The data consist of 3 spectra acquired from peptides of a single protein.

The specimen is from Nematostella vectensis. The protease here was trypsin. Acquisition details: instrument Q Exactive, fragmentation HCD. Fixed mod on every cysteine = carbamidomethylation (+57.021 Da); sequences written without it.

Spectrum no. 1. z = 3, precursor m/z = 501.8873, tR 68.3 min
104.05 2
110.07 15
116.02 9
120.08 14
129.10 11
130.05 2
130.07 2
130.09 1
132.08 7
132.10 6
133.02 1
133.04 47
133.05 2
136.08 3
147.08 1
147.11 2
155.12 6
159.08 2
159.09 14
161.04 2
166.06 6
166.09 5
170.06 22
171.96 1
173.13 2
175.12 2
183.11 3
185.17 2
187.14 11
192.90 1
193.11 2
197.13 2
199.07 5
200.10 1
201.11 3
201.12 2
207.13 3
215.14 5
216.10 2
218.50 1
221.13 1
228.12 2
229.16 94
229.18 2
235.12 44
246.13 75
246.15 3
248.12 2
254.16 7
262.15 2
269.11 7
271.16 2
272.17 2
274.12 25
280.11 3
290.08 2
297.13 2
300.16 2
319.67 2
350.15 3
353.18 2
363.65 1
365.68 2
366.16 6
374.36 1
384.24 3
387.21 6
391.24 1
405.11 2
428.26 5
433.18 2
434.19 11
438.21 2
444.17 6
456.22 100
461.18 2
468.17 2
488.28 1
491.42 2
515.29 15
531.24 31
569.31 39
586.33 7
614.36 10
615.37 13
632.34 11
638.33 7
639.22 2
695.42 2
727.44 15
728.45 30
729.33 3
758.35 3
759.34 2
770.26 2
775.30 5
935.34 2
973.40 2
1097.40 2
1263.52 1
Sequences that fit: {"RPSDICEDPHMF": "99%"}
Annotated peaks:
y_1: 166.09
y_2: 297.13
y_3: 434.19
y_4: 531.24
y_6: 775.30
y_7: 935.34
y_7 2+: 468.17
b_2: 254.16
b_4: 456.22
b_5: 569.31
b_6: 729.33
b_8: 973.40
b_4-H2O: 438.21
int(DPH): 350.15
int(PHM): 366.16
int(CED): 405.11
immonium M: 104.05
immonium H: 110.07
immonium F: 120.08
immonium C(cam): 133.04

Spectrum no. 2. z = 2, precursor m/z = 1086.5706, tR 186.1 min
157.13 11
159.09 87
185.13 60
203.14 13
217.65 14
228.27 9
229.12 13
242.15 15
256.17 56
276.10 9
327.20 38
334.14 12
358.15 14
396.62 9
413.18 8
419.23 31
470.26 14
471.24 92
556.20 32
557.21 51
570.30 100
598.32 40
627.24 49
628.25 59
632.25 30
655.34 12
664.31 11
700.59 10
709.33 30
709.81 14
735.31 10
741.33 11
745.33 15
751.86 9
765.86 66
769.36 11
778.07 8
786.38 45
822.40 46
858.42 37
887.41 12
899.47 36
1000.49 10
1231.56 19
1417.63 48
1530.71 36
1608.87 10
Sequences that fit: {"LDIQQGMLGDCWLLAAIAAL": "99%"}
Annotated peaks:
y_2: 203.14
b_2: 229.12
b_4: 470.26
b_5: 598.32
b_6: 655.34
b_7: 786.38
b_8: 899.47
b_11: 1231.56
b_12: 1417.63
b_13: 1530.71
y_2-H2O: 185.13
y_3-H2O: 256.17
b_7-NH3: 769.36
int(AAIA): 327.20
immonium W: 159.09

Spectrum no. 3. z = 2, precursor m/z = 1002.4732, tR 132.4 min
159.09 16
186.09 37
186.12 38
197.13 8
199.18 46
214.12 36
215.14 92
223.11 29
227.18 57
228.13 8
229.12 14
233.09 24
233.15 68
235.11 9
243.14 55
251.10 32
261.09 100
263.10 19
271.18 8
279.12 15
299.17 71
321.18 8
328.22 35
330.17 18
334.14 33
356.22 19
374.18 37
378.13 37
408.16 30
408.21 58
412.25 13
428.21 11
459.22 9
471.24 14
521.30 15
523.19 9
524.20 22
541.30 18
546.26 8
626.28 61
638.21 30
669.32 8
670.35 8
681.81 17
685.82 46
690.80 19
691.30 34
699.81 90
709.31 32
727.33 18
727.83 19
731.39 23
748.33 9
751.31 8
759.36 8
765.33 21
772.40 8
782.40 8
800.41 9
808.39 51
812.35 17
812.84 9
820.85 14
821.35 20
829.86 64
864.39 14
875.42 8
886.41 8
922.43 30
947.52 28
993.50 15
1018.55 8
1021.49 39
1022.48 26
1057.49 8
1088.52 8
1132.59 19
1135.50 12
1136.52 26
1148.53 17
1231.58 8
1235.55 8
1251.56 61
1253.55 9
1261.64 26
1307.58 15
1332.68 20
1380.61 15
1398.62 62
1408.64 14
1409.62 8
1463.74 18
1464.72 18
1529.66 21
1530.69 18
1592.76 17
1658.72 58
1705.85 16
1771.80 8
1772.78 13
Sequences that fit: {"YSTGDGKVNVDDFMEILT": "99%"}
Annotated peaks:
y_2: 233.15
b_2: 251.10
b_5: 524.20
b_7: 709.31
b_8: 808.39
b_9: 922.43
b_10: 1021.49
b_11: 1136.52
b_12: 1251.56
b_12 2+: 626.28
b_13: 1398.62
b_13 2+: 699.81
b_14: 1529.66
b_14 2+: 765.33
b_15: 1658.72
b_15 2+: 829.86
b_16: 1771.80
y_2-H2O: 215.14
y_3-H2O: 328.22
b_2-H2O: 233.09
b_3-H2O: 334.14
b_7-H2O: 691.30
b_13-H2O: 1380.61
b_13-H2O 2+: 690.80
b_15-H2O 2+: 820.85
b_15-NH3 2+: 821.35
a_2: 223.11
a_10: 993.50
int(GK): 186.12
int(IL-CO): 199.18
int(VN): 214.12
int(IL): 227.18
int(DF-CO): 235.11
int(EI): 243.14
int(ME): 261.09
int(DF): 263.10
int(FM): 279.12
int(EIL): 356.22
int(MEI): 374.18
int(DDF): 378.13
int(FME): 408.16
int(DFME): 523.19

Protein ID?
Uncharacterized protein (NEMVEDRAFT_v1g243450, A7S7W7).

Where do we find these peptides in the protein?
RPSDICEDPHMF (46-57), LDIQQGMLGDCWLLAAIAAL (64-83), YSTGDGKVNVDDFMEILT (627-644).

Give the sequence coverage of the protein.
50 of 678 amino acid residues (7%).